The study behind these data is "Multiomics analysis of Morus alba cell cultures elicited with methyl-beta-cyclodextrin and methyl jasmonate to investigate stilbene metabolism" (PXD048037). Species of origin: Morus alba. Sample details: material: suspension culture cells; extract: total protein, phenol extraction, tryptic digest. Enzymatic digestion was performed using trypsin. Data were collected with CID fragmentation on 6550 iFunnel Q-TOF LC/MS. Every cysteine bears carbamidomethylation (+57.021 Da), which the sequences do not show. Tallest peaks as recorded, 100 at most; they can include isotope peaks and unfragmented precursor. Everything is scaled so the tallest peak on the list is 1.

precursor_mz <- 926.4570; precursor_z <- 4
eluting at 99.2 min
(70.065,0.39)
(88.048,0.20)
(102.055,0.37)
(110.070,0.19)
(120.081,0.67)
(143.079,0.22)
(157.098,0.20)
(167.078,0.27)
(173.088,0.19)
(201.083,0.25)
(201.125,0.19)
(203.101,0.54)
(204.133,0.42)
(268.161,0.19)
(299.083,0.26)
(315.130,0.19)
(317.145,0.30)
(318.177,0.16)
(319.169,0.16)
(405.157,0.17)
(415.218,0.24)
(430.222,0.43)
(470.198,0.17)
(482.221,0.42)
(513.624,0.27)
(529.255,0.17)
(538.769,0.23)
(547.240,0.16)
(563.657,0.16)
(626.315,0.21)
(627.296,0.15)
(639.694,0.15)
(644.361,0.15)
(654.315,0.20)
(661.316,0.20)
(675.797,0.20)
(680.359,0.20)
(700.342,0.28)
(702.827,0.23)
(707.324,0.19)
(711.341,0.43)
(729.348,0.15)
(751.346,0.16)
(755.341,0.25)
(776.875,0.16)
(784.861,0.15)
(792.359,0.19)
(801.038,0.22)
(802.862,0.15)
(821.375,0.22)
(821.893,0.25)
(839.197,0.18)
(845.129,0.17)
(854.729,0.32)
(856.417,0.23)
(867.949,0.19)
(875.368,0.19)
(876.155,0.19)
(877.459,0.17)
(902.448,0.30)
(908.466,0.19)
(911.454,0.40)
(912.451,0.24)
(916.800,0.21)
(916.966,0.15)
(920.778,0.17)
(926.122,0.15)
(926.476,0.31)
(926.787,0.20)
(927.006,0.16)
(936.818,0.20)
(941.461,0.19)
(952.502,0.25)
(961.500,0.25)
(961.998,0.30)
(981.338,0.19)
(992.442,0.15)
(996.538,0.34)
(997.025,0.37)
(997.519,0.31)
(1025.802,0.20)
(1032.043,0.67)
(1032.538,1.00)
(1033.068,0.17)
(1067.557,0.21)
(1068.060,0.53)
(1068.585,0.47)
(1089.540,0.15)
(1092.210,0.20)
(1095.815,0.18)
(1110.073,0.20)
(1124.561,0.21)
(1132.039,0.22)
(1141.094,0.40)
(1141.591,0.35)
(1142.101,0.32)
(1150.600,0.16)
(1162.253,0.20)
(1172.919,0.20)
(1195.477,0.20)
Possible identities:
* TTNLPHMLPSEEAFAAAVSALGIENKDDVVVYDGK at M+1: tentative, 50%
Peak labels: 204.133: y2+ +GK | 482.221: y4+ +YD | 680.359: y6+ +VV | 626.315: y11++ | 867.949: y16++ | 911.454: y17++ +S | 1032.043: y20++ +AAV | 1067.557: y21++ +A | 1141.094: y22++ +F | 203.101: b2+ +TT | 317.145: b3+ +N | 430.222: b4+ +L | 908.466: b8+ | 711.341: b13++ | 784.861: b14++ +F | 936.818: b27+++ | 992.442: y9-NH3+ | 902.448: y17-H2O++ | 952.502: y18-NH3++ | 702.827: b13-NH3++ | 70.065: imm(P) | 102.055: imm(E) | 110.070: imm(H) | 120.081: imm(F) | 1032.538: y20++ 13C | 1068.060: y21++ 13C | 1141.591: y22++ 13C | 1142.101: y22++ 13C2